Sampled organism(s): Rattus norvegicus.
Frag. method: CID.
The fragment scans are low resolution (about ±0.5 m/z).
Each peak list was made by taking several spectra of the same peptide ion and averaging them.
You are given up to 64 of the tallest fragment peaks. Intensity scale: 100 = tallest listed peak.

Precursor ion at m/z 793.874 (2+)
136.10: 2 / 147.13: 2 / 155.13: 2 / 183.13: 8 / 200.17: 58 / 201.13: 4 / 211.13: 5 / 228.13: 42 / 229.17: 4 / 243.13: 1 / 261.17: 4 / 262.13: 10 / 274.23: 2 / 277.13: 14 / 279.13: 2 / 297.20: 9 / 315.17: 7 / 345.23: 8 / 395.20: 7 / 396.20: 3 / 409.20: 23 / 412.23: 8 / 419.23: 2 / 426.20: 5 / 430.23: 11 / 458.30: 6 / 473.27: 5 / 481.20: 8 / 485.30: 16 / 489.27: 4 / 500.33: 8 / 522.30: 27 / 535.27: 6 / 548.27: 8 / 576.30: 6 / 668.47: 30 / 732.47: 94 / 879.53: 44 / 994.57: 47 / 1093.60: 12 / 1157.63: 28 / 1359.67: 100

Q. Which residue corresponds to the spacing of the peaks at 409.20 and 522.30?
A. Between the peaks lies a gap of 113.10, matching leucine or isoleucine (L/I), for which the residue mass is 113.08.

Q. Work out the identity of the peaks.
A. 1359.67 [y11], 732.47 [y6], 200.17 [a2], 994.57 [y8], 879.53 [y7], 228.13 [b2], 1157.63 [y9], 522.30 [y4], 409.20 [y3], 430.23 [b4], 262.13 [y2], 297.20 [b3-H2O], 412.23 [b4-H2O], 315.17 [b3], 576.30 [b5-NH3], 211.13 [b2-NH3], 136.10 [imm Y], 147.13 [y1]

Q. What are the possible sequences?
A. NLSDYDFPILM(ox)DK
Estimated confidence: confident

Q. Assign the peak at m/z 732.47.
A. m/z 732.47 is y6: the last 6 residues (PILMDK), charge 1+.